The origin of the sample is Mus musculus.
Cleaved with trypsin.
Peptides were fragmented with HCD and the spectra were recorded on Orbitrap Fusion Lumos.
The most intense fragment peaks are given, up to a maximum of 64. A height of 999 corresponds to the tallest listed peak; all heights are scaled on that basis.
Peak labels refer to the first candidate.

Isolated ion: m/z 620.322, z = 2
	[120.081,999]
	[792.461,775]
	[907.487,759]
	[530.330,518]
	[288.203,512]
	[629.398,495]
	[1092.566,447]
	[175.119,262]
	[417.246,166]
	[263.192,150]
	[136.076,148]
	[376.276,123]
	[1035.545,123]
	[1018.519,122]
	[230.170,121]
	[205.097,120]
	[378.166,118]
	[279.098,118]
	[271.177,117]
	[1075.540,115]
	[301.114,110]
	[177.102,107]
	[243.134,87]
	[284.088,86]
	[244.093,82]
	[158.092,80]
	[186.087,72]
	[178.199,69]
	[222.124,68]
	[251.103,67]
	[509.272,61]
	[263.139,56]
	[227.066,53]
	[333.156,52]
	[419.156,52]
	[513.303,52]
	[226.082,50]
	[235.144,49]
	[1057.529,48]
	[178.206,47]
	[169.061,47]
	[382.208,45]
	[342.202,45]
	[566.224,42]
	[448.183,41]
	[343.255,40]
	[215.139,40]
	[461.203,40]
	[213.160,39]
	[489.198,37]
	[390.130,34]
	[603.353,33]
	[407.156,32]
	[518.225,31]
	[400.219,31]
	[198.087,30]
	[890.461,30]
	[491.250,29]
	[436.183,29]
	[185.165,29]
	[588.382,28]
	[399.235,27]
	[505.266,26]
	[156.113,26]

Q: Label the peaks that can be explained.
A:
* 175.119 = y_1 +R
* 288.203 = y_2 +L
* 417.246 = y_3 +E
* 530.330 = y_4 +L
* 629.398 = y_5 +V
* 792.461 = y_6 +Y
* 907.487 = y_7 +D
* 1035.545 = y_8 +Q
* 1092.566 = y_9 +G
* 205.097 = b_2 +FG
* 333.156 = b_3 +Q
* 448.183 = b_4 +D
* 158.092 = y_1-NH3
* 271.177 = y_2-NH3
* 399.235 = y_3-H2O
* 400.219 = y_3-NH3
* 513.303 = y_4-NH3
* 890.461 = y_7-NH3
* 1018.519 = y_8-NH3
* 509.272 = y_8-H2O++
* 1075.540 = y_9-NH3
* 177.102 = a_2
* 185.165 = int(VL-CO)
* 186.087 = int(GQ)
* 213.160 = int(VL)
* 215.139 = int(LE-CO)
* 235.144 = int(YV-CO)
* 243.134 = int(LE)
* 244.093 = int(QD)
* 251.103 = int(DY-CO)
* 263.139 = int(YV)
* 279.098 = int(DY)
* 301.114 = int(GQD)
* 342.202 = int(VLE)
* 378.166 = int(DYV)
* 407.156 = int(QDY)
* 491.250 = int(DYVL)
* 505.266 = int(YVLE)
* 120.081 = imm(F)
* 136.076 = imm(Y)

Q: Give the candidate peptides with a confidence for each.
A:
#1 FGQDYVLELR (confident)

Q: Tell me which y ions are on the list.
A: y1, y2, y3, y4, y5, y6, y7, y8 and y9.

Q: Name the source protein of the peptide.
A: ATP-binding cassette sub-family A member 6 (Abca6, Q8K441), residues 1511 to 1520.

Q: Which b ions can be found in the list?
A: b2, b3 and b4.

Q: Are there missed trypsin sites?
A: Missed sites: 0.